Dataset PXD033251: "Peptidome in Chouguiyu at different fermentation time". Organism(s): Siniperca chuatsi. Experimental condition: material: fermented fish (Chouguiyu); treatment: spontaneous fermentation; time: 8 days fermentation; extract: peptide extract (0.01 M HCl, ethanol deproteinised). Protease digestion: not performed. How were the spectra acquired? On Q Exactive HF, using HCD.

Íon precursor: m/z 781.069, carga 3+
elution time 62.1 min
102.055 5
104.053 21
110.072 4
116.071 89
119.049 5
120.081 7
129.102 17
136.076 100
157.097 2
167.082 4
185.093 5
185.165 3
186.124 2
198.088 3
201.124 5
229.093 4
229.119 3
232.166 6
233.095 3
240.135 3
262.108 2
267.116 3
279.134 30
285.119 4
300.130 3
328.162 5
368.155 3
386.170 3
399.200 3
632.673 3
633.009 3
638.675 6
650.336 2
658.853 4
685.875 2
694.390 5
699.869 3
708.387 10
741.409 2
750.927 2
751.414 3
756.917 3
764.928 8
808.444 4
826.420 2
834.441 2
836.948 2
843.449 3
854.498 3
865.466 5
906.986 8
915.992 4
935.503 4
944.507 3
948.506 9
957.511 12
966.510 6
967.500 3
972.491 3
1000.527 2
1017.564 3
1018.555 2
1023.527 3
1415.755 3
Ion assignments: 116.07 y_1 +P, 279.13 y_2 +Y, 229.12 b_2 +ID, 854.50 b_7, 1017.56 b_8 +Y, 658.85 b_11²⁺ +ANN, 1415.76 b_12 +V, 708.39 b_12²⁺, 764.93 b_13²⁺ +L, 808.44 b_14²⁺ +S, 836.95 b_15²⁺ +G, 865.47 b_16²⁺ +G, 915.99 b_17²⁺ +T, 966.51 b_18²⁺ +T, 650.34 b_11-NH3²⁺, 699.87 b_12-NH3²⁺, 906.99 b_17-H2O²⁺, 957.51 b_18-H2O²⁺, 1023.53 b_19-NH3²⁺, 201.12 a_2, 229.09 NN internal, 233.10 TM internal, 300.13 ANN internal, 328.16 NNV internal, 399.20 ANNV internal, 104.05 immonium M, 136.08 immonium Y
Sequences that fit:
1. IDIRKDLYANNVLSGGTTMYP, probability 99%
PTMs: none | Elemental formula: C103H165N27O33S | Theoretical neutral mass: 2340.1784 Da | Explained intensity: 71% | Bond coverage: 13 of 20 | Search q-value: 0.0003 | Measured neutral mass: 2340.185 Da